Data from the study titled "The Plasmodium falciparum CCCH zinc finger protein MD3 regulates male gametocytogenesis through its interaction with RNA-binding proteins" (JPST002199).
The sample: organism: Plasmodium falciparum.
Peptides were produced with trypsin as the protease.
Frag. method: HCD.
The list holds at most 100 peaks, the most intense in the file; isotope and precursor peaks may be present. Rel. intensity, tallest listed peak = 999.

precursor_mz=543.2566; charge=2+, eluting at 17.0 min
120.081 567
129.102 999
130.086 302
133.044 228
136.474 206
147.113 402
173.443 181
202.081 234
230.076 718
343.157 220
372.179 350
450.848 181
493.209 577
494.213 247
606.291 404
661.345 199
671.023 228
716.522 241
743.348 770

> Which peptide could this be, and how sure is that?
{"NDIHIC[+57.0215]GEK": "confident"}

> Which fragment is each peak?
| m/z | ion |
|---|---|
| 129.102 | y1-H2O |
| 130.086 | y1-NH3 |
| 133.044 | imm C(cam) |
| 147.113 | y1 |
| 202.081 | a2 |
| 230.076 | b2 |
| 343.157 | b3 |
| 372.179 | y6²⁺ |
| 493.209 | y4 |
| 494.213 | y4+i |
| 606.291 | y5 |
| 743.348 | y6 |

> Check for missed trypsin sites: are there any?
None present.

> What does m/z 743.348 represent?
Identity of m/z 743.348: y6 - the last 6 residues (HICGEK), charge 1+.